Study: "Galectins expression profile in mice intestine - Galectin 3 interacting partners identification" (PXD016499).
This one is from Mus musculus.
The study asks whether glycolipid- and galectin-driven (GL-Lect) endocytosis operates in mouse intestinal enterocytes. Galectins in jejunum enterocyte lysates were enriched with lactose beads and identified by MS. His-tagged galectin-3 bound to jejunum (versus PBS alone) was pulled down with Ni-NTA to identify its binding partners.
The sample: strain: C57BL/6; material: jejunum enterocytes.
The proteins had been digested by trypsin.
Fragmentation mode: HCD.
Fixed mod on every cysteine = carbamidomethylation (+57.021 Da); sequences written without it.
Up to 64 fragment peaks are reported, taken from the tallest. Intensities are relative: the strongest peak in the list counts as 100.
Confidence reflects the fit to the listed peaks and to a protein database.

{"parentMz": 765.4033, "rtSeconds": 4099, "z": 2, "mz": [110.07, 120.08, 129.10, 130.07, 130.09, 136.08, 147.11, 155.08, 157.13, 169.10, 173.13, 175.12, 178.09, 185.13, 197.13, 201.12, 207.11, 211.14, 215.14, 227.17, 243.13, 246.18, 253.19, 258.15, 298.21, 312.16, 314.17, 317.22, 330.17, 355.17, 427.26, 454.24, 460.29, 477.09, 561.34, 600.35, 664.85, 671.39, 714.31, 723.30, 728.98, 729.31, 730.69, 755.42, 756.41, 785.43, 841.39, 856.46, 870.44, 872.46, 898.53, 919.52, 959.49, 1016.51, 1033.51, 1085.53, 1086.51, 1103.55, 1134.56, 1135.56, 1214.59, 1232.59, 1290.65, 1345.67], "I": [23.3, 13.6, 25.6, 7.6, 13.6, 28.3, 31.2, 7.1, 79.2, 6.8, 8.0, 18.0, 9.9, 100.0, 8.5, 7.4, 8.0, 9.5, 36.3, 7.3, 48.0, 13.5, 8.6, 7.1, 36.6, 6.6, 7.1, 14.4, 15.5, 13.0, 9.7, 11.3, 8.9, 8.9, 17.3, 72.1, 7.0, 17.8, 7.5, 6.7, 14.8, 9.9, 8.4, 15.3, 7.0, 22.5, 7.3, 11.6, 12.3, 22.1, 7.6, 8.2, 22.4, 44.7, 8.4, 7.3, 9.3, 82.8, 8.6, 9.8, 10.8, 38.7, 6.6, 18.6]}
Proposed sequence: AILESGSSNAPWAVK, 0.99
Chemical formula: C68H108N18O22
Theoretical neutral mass: 1528.7886 Da
Share of listed intensity explained: 68%
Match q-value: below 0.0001
Protein: Cholinesterase (Bche, Q03311)
Residues: 249-263
Protein's organism: Mus musculus
Identified fragments: {"129.10": "y1-H2O", "130.09": "y1-NH3", "147.11": "y1", "157.13": "a2", "169.10": "internal AP", "185.13": "b2", "215.14": "internal LE-CO", "227.17": "internal IL", "243.13": "internal LE", "246.18": "y2", "298.21": "b3", "312.16": "internal LES-H2O", "317.22": "y3", "330.17": "internal LES", "355.17": "internal APW", "427.26": "b4", "454.24": "internal PWAV", "600.35": "y5", "671.39": "y6", "785.43": "y7", "872.46": "y8", "959.49": "y9", "1016.51": "y10", "1085.53": "y11-H2O", "1103.55": "y11", "1232.59": "y12", "1345.67": "y13"}